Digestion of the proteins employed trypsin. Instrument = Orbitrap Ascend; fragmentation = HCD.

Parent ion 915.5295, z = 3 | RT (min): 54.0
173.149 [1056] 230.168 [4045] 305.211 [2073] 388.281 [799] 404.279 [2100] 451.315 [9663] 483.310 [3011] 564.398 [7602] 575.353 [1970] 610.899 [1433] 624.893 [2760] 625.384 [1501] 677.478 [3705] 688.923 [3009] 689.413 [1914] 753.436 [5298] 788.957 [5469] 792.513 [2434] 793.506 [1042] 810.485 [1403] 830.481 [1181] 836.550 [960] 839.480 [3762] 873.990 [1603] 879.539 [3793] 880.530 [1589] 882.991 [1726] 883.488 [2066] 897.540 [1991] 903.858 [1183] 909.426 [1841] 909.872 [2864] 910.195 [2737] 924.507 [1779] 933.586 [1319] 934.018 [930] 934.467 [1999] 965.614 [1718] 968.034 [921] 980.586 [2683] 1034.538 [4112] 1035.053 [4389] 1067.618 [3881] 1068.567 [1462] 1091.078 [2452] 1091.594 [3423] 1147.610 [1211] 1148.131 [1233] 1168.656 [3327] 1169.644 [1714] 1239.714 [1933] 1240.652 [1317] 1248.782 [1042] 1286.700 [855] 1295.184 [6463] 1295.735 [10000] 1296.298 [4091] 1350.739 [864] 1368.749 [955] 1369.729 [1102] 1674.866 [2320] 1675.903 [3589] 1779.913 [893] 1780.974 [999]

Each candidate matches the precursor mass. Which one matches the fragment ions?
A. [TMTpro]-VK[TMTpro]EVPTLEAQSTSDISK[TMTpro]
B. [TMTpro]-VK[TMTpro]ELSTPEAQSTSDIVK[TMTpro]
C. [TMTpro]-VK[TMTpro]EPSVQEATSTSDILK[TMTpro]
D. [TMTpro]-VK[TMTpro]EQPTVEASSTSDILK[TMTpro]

C; [TMTpro]-VK[TMTpro]EPSVQEATSTSDILK[TMTpro].

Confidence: very strong
Fragment assignments: 305.21 [whole tag], 404.28 [b_1], 451.32 [y_1], 483.31 [b_3++], 564.40 [y_2], 575.35 [b_5++], 624.89 [b_6++], 677.48 [y_3], 688.92 [b_7++], 753.44 [b_8++], 788.96 [b_9++], 792.51 [y_4], 830.48 [b_10-H2O++], 839.48 [b_10++], 873.99 [b_11-H2O++], 879.54 [y_5], 882.99 [b_11++], 883.49 [b_11++ isotope], 909.87 [precursor-NH3+++], 924.51 [b_12-H2O++], 965.61 [b_3], 968.03 [b_13-H2O++], 980.59 [y_6], 1034.54 [b_14++], 1067.62 [y_7], 1091.08 [b_15++], 1147.61 [b_16++], 1168.66 [y_8], 1239.71 [y_9], 1248.78 [b_6], 1350.74 [y_10-H2O], 1368.75 [y_10], 1779.91 [y_14]